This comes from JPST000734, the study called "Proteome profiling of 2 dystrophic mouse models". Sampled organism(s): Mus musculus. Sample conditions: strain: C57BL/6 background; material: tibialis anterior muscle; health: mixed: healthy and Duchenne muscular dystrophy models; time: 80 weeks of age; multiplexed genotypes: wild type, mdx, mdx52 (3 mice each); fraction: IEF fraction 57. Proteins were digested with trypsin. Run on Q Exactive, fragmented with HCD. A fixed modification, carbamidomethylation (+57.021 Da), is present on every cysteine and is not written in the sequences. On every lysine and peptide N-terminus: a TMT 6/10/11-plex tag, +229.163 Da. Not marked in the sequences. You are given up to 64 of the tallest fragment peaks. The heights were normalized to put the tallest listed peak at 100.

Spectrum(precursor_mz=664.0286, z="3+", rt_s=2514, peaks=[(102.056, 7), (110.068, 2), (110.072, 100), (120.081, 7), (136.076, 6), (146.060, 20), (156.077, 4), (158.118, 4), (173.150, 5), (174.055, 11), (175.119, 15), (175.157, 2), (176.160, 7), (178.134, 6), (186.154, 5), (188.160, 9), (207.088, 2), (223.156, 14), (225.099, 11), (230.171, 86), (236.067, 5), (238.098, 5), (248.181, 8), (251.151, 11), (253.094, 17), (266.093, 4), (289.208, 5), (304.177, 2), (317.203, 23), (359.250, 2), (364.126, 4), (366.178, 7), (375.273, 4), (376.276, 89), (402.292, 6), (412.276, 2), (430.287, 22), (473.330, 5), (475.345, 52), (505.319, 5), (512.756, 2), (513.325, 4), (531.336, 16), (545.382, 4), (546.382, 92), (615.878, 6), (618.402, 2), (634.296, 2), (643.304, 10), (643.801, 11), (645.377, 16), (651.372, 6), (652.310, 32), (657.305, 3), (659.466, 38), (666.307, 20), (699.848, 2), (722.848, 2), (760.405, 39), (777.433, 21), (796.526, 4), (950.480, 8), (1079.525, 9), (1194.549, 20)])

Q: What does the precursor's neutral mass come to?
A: 1989.064 Da, i.e. (m/z − 1.00728) × 3.

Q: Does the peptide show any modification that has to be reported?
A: Yes. Modification(s): oxidation to kynurenine on W6.

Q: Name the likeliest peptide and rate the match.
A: {"SLTNDW(kyn)EDHLAVK": 0.90}

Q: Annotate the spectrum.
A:
102.056 imm E
110.072 imm H
223.156 int. HL-28
225.099 int. DH-28
230.171 cleaved tag
251.151 int. HL
253.094 int. DH
289.208 a1
317.203 b1
359.250 y1-17
366.178 int. DHL
376.276 y1
402.292 a2
412.276 b2-18
430.287 b2
475.345 y2
513.325 b3-18
531.336 b3
546.382 y3
645.377 b4
657.305 b9-18^2+
659.466 y4
666.307 b9^2+
722.848 b10^2+
760.405 b5
796.526 y5
950.480 b6
1079.525 b7
1194.549 b8

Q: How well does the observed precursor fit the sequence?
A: With a calculated m/z of 664.0264, the error comes to +3.3 ppm.